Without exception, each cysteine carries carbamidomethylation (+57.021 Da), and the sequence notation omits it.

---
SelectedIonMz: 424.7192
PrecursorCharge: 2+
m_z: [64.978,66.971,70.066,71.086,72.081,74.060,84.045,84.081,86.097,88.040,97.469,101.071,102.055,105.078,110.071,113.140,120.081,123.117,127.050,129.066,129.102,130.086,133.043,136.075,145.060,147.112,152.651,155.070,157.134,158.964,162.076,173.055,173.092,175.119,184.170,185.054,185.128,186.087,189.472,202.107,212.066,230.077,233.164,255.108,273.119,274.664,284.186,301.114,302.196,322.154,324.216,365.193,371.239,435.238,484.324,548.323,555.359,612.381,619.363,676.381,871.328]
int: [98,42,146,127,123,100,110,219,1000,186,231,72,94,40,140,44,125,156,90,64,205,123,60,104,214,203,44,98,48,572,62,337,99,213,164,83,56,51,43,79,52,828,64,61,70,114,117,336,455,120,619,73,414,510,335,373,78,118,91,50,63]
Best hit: DGGAILM(+15.99)R (99%)
Mods: oxidation on M7
Molecular formula: C34H61N11O12S
Protein match: Rho guanine nucleotide exchange factor 40 (ARHGEF40, Q8TER5)
Precursor neutral mass: 847.424 Da
Fragment annotation: 86.097 (Imm-L/I) | 88.040 (a1) | 101.071 (internal GA-CO) | 129.066 (internal GA) | 145.060 (a2) | 157.134 (internal AI-CO) | 173.055 (b2) | 175.119 (y1) | 185.128 (internal AI) | 186.087 (internal GGA) | 212.066 (b3-H2O) | 230.077 (b3) | 273.119 (a4) | 274.664 (y4++) | 301.114 (b4) | 322.154 (y2) | 371.239 (y3-CH4SO) | 435.238 (y3) | 484.324 (y4-CH4SO) | 548.323 (y4) | 555.359 (y5-CH4SO) | 612.381 (y6-CH4SO) | 619.363 (y5) | 676.381 (y6)

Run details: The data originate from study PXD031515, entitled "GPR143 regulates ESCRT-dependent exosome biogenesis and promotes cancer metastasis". The biological source of the sample is Homo sapiens. Exosome lysates or anti-FLAG immunoprecipitates separated by SDS-PAGE, Coomassie-stained, gel slices in-gel trypsin digested; nano C18 reverse-phase 120 min gradient on Q Exactive Plus, top-15 HCD data-dependent acquisition.